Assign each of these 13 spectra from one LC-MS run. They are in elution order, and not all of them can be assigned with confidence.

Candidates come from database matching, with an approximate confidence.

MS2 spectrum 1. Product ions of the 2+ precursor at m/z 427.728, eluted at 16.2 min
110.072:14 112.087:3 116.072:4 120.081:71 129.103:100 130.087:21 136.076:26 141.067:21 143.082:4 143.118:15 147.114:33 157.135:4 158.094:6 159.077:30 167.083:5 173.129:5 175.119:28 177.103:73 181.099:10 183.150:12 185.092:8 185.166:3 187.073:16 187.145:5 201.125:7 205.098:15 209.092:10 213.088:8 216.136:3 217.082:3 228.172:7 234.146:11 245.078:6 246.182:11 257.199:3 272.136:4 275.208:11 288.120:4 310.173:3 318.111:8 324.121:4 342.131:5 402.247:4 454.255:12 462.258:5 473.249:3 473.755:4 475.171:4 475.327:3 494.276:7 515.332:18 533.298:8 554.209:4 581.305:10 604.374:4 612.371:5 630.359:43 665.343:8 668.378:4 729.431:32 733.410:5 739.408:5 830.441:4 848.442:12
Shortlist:
1. DATLAAHR 0.55
2. DAVMYKK 0.15
3. something else 0.30
More than one peptide fits the precursor and some of the fragments.
Neutral mass: 853.441 Da
Fragment annotation under the best match: 110.072 [imm H], 112.087 [imm R-NH3], 158.094 [y(1)-NH3+], 159.077 [a(2)+], 175.119 [y(1)+], 187.073 [b(2)+], 288.120 [b(3)+], 454.255 [y(4)+], 668.378 [y(6)+], 739.408 [y(7)+]

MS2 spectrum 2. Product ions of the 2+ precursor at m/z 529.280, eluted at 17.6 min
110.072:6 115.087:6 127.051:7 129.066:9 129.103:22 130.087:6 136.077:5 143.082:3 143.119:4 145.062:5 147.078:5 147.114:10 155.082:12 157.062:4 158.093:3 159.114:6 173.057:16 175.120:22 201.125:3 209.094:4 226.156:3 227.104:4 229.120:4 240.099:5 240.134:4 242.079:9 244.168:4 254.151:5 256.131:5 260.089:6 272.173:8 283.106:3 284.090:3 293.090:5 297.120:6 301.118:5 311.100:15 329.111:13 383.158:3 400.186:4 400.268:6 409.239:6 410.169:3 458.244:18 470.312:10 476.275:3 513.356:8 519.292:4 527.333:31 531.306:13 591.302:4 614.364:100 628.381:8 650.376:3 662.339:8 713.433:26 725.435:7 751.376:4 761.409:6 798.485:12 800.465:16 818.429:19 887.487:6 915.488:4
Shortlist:
1. AAPGVADTVEK 0.99
Chemical formula: C45H76N12O17 | Share of listed intensity explained: 19% | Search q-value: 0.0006 | Neutral mass: 1056.545 Da
Fragment annotation: 115.087 [a(2)+], 129.103 [y(1)-H2O+], 130.087 [y(1)-NH3+], 143.082 [b(2)+], 147.114 [y(1)+], 240.134 [b(3)+], 458.244 [y(9)++], 476.275 [y(4)+], 591.302 [y(5)+], 662.339 [y(6)+], 761.409 [y(7)+], 818.429 [y(8)+], 915.488 [y(9)+]

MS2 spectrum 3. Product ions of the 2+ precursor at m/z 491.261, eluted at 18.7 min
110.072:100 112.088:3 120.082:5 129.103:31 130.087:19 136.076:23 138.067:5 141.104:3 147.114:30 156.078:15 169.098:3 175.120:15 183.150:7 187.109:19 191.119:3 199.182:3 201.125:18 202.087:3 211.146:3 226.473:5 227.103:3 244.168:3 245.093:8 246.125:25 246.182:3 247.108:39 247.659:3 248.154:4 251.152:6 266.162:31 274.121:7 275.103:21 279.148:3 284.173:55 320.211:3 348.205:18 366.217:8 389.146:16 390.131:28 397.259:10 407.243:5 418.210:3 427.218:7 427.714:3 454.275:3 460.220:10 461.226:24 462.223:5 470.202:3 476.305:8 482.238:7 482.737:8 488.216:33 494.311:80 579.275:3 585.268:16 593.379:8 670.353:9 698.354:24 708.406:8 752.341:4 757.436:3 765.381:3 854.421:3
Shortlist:
1. QYD(-h2o)VPLHK 0.65
2. something else 0.35
Neutral mass: 980.507 Da
Fragment annotation: 110.072 [imm H], 129.103 [y(1)-H2O+], 130.087 [y(1)-NH3+], 136.076 [imm Y], 147.114 [y(1)+], 183.150 [int. PL-CO], 211.146 [int. PL], 247.659 [y(4)++], 251.152 [int. LH], 266.162 [y(2)-H2O+], 274.121 [b(2)-H2O+], 275.103 [b(2)-NH3+], 284.173 [y(2)+], 348.205 [int. PLH], 389.146 [b(3)+], 397.259 [y(3)+], 418.210 [b(7)++], 460.220 [a(4)+], 470.202 [b(4)-H2O+], 488.216 [b(4)+], 494.311 [y(4)+], 585.268 [b(5)+], 593.379 [y(5)+], 698.354 [b(6)+]

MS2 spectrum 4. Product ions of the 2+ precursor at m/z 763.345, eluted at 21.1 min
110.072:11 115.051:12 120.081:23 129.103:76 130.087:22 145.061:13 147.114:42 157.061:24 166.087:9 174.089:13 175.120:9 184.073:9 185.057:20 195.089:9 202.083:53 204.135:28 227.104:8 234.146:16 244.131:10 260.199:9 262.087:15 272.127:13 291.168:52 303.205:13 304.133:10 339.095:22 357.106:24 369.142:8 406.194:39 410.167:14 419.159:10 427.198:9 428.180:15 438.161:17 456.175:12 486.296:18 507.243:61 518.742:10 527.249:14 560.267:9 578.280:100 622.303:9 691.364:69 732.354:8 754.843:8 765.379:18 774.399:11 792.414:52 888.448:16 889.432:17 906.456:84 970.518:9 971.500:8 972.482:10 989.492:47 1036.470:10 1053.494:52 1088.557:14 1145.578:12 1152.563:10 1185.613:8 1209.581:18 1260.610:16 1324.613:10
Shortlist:
1. SNN(deam)GVM(ox)NTLATDGSK 0.99
Chemical formula: C59H100N18O27S | Share of listed intensity explained: 76% | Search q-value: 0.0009 | Neutral mass: 1524.675 Da
Fragment annotation: 129.103 [y(1)-H2O+], 130.087 [y(1)-NH3+], 145.061 [int. GS], 147.114 [y(1)+], 174.089 [a(2)+], 184.073 [b(2)-H2O+], 185.057 [b(2)-NH3+], 202.083 [b(2)+], 234.146 [y(2)+], 262.087 [int. M(ox)N], 272.127 [int. N(deam)GV], 291.168 [y(3)+], 304.133 [int. GVM(ox)], 357.106 [b(4)-NH3+], 406.194 [y(4)+], 419.159 [int. N(deam)GVM(ox)], 456.175 [b(5)-NH3+], 507.243 [y(5)+], 518.742 [y(10)-NH3++], 527.249 [y(10)++], 560.267 [y(6)-H2O+], 578.280 [y(6)+], 691.364 [y(7)+], 774.399 [y(8)-H2O+], 792.414 [y(8)+], 888.448 [y(9)-H2O+], 889.432 [y(9)-NH3+], 906.456 [y(9)+], 989.492 [y(10)-CH4SO+], 1036.470 [y(10)-NH3+], 1053.494 [y(10)+], 1088.557 [y(11)-CH4SO+], 1145.578 [y(12)-CH4SO+], 1152.563 [y(11)+], 1209.581 [y(12)+], 1260.610 [y(13)-CH4SO+], 1324.613 [y(13)+]

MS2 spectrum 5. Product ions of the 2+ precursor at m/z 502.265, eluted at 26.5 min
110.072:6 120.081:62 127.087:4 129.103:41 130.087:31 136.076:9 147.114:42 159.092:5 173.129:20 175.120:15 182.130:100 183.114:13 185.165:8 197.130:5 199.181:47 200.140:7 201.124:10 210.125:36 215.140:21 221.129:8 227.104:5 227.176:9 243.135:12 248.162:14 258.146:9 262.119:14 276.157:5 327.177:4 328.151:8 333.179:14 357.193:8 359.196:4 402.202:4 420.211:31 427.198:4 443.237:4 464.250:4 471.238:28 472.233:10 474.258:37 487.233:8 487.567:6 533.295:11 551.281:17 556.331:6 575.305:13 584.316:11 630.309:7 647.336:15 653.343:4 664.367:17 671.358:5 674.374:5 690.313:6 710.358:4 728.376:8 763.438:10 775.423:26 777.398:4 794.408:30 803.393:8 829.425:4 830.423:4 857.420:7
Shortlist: unidentified
Neutral mass: 1002.515 Da

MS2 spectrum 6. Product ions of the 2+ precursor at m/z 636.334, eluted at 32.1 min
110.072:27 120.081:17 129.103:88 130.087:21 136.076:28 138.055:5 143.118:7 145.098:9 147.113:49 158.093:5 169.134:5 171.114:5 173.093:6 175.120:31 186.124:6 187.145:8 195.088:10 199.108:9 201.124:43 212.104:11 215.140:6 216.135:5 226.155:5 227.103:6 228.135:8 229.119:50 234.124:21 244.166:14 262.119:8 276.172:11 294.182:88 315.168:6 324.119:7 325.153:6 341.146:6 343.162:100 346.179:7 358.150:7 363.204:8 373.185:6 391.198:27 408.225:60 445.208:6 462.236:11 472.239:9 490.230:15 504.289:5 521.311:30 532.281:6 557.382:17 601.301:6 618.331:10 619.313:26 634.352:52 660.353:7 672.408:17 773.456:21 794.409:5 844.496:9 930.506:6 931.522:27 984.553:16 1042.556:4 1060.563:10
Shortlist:
1. NPESATN(deam)GIVLR 0.90
Chemical formula: C53H90N16O20 | Share of listed intensity explained: 14% | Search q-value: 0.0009 | Neutral mass: 1270.653 Da
Fragment annotation: 158.093 [y(1)-NH3+], 175.120 [y(1)+], 212.104 [b(2)+], 324.119 [b(3)-NH3+], 341.146 [b(3)+], 557.382 [y(5)+], 672.408 [y(6)+], 773.456 [y(7)+], 844.496 [y(8)+], 931.522 [y(9)+], 1042.556 [y(10)-H2O+], 1060.563 [y(10)+]

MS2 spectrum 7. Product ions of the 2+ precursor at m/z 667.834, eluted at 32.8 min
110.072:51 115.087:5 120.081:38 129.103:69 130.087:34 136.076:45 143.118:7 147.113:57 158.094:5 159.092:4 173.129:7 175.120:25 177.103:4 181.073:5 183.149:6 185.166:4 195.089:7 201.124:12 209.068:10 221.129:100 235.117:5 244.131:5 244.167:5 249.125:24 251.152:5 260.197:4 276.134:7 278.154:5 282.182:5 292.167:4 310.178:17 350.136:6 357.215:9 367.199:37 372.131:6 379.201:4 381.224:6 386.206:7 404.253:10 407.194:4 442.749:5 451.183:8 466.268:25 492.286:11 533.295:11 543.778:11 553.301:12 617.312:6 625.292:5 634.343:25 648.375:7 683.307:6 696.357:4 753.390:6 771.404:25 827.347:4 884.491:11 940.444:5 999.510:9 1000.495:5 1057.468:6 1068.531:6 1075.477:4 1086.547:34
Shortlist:
1. TFSDLHTESGLK 0.99
Chemical formula: C58H91N15O21 | Share of listed intensity explained: 62% | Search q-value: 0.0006 | Neutral mass: 1333.653 Da
Fragment annotation: 110.072 [imm H], 120.081 [imm F], 129.103 [y(1)-H2O+], 130.087 [y(1)-NH3+], 147.113 [y(1)+], 221.129 [a(2)+], 249.125 [b(2)+], 251.152 [int. LH], 260.197 [y(2)+], 350.136 [int. FSD], 386.206 [y(7)++], 404.253 [y(4)+], 442.749 [y(8)++], 451.183 [b(4)+], 533.295 [y(5)+], 543.778 [y(10)++], 617.312 [y(11)++], 634.343 [y(6)+], 753.390 [y(7)-H2O+], 771.404 [y(7)+], 884.491 [y(8)+], 999.510 [y(9)+], 1057.468 [b(10)-H2O+], 1068.531 [y(10)-H2O+], 1075.477 [b(10)+], 1086.547 [y(10)+]

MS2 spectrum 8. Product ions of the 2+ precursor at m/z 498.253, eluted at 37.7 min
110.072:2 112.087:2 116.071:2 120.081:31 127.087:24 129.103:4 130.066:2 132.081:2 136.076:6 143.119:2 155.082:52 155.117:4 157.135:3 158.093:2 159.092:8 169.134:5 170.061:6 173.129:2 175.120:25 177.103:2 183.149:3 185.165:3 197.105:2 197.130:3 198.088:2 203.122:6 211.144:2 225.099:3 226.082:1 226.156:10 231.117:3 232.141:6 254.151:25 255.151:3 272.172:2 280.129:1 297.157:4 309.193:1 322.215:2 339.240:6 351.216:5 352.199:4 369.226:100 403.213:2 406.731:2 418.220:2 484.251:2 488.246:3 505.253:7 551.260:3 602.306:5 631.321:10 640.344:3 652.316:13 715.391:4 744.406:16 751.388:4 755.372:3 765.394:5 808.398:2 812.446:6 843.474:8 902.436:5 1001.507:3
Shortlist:
1. QNVFSWGR isolated at M+2 0.99
Chemical formula: C45H64N14O12 | Share of listed intensity explained: 22% | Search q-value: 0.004 | Neutral mass: 994.491 Da (M+2 peak)
Fragment annotation: 112.087 [imm R-NH3], 120.081 [imm F], 158.093 [y(1)-NH3+], 159.092 [imm W], 175.120 [y(1)+], 225.099 [b(2)-H2O+], 226.082 [b(2)-NH3+], 232.141 [y(2)+], 418.220 [y(3)+], 488.246 [prec-H2O++], 505.253 [y(4)+], 652.316 [y(5)+], 751.388 [y(6)+]

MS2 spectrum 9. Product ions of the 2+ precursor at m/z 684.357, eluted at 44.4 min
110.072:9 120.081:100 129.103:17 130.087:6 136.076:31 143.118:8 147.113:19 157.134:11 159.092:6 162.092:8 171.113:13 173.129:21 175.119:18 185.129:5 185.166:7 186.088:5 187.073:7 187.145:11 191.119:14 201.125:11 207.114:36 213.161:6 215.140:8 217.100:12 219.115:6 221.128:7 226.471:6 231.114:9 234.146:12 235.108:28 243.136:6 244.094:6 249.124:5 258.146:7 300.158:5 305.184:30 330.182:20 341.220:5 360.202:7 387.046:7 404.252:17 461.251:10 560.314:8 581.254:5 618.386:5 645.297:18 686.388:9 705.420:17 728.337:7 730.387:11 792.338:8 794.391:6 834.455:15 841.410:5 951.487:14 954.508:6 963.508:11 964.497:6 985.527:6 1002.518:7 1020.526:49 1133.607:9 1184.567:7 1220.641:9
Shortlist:
1. FSLGEESTLVASK 0.75
2. something else 0.25
Neutral mass: 1366.699 Da
Fragment annotation: 120.081 [imm F], 129.103 [y(1)-H2O+], 130.087 [y(1)-NH3+], 143.118 [int. LG-CO], 147.113 [y(1)+], 171.113 [int. LG], 173.129 [int. SL-CO], 185.166 [int. LV-CO], 187.073 [int. GE], 187.145 [int. TL-CO], 201.125 [int. SL], 207.114 [a(2)+], 213.161 [int. LV], 215.140 [int. TL], 217.100 [b(2)-H2O+], 234.146 [y(2)+], 235.108 [b(2)+], 258.146 [int. SLG], 300.158 [int. LGE], 305.184 [y(3)+], 330.182 [b(3)-H2O+], 404.252 [y(4)+], 618.386 [y(6)+], 645.297 [b(6)-H2O+], 705.420 [y(7)+], 834.455 [y(8)+], 963.508 [y(9)+], 1002.518 [y(10)-H2O+], 1020.526 [y(10)+], 1133.607 [y(11)+], 1220.641 [y(12)+]

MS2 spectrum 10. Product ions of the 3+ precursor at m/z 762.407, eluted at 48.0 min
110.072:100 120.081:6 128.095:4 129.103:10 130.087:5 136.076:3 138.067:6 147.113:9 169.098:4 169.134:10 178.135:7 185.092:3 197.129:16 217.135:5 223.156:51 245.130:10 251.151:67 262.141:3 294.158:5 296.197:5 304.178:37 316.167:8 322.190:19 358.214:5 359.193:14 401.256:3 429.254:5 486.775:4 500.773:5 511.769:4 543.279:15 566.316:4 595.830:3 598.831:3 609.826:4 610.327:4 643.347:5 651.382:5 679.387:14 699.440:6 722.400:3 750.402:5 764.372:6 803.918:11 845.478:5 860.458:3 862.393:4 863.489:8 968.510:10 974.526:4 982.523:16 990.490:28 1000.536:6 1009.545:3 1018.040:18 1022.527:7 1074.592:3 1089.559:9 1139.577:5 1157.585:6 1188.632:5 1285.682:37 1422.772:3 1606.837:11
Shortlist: no reliable match
Neutral mass: 2284.199 Da

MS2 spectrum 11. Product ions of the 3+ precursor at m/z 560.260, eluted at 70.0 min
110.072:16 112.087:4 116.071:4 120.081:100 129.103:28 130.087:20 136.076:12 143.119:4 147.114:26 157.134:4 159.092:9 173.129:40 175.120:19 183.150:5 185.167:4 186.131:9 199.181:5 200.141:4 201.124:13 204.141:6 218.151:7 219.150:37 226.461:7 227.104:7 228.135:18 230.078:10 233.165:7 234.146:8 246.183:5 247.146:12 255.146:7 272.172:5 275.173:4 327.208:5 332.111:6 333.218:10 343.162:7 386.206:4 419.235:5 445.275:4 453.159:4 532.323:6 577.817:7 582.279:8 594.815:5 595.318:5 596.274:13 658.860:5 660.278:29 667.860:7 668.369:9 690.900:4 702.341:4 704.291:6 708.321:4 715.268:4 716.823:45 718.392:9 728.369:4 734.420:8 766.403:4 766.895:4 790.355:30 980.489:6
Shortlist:
1. VFISDDFDGELFPR plus a sodium ion in place of a proton (+21.982 Da), site not determined 0.90
Neutral mass: 1677.758 Da
Fragment annotation: 112.087 [imm R-NH3], 120.081 [imm F], 173.129 [int. IS-CO], 175.120 [y(1)+], 201.124 [int. IS], 219.150 [a(2)+], 247.146 [b(2)+], 255.146 [y(2)-NH3+], 272.172 [y(2)+], 419.235 [y(3)+], 453.159 [int. ISD(na)D], 532.323 [y(4)+], 660.278 [y(11)++], 708.321 [y(12)-NH3++], 716.823 [y(12)++], 718.392 [y(6)+], 790.355 [y(13)++], 980.489 [y(8)+]

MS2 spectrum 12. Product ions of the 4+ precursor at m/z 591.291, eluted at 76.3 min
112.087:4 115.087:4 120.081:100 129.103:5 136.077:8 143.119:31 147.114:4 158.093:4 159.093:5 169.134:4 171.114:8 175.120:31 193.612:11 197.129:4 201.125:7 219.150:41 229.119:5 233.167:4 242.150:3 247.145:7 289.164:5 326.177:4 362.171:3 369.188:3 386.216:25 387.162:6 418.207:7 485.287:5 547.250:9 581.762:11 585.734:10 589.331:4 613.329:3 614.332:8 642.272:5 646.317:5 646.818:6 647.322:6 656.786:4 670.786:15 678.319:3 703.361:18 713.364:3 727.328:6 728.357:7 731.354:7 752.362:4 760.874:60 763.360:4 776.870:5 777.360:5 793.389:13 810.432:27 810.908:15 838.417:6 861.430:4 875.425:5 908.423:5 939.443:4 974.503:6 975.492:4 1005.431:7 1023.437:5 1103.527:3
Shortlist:
1. GIAAQEAGAFAWEIVPVEVPGGR and a calcium ion in place of two protons (+37.947 Da), position not fixed by the fragments 0.40
2. something else 0.60
Neutral mass: 2361.135 Da
Fragment annotation: 112.087 [imm R-NH3], 120.081 [imm F], 143.119 [a(2)+], 158.093 [y(1)-NH3+], 159.093 [imm W], 169.134 [int. VP-CO], 171.114 [b(2)+], 175.120 [y(1)+], 193.612 [y(4)++], 197.129 [int. VP], 201.125 [int. VE-CO], 229.119 [int. VE], 242.150 [b(3)+], 289.164 [y(3)+], 369.188 [y(4)-NH3+], 386.216 [y(4)+], 485.287 [y(5)+], 614.332 [y(6)+], 752.362 [b(9)-NH3+], 861.430 [y(16)++]

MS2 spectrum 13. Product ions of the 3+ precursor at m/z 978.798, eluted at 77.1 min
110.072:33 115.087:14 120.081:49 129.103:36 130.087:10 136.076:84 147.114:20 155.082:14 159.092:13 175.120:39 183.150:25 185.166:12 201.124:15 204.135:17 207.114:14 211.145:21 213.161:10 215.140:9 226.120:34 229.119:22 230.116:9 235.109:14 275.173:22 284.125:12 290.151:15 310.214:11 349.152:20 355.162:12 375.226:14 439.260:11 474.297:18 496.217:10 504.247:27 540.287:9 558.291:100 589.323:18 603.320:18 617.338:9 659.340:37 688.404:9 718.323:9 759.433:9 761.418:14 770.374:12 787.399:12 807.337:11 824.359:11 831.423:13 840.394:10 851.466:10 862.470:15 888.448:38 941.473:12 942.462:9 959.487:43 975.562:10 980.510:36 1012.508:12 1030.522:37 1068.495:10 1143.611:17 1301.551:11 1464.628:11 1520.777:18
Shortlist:
1. AYNFGN(deam)GVTFGDGYVEVLAATQTPGEAGK 0.95
Chemical formula: C131H192N32O45 | Share of listed intensity explained: 61% | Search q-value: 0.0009 | Neutral mass: 2933.372 Da
Fragment annotation: 120.081 [imm F], 129.103 [y(1)-H2O+], 130.087 [y(1)-NH3+], 136.076 [imm Y], 147.114 [y(1)+], 155.082 [int. PG], 185.166 [int. VL-CO], 201.124 [int. VT], 204.135 [y(2)+], 207.114 [a(2)+], 213.161 [int. VL], 229.119 [int. VE], 230.116 [int. TQ], 235.109 [b(2)+], 275.173 [y(3)+], 284.125 [int. PGE], 349.152 [b(3)+], 355.162 [int. PGEA], 496.217 [b(4)+], 558.291 [y(6)+], 659.340 [y(7)+], 770.374 [y(8)-NH3+], 787.399 [y(8)+], 807.337 [b(8)-NH3+], 824.359 [b(8)+], 888.448 [y(9)+], 941.473 [y(10)-H2O+], 942.462 [y(10)-NH3+], 959.487 [y(10)+], 1012.508 [y(11)-H2O+], 1030.522 [y(11)+], 1143.611 [y(12)+], 1301.551 [b(13)+], 1464.628 [b(14)+]

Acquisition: enzyme=trypsin. These are HCD spectra.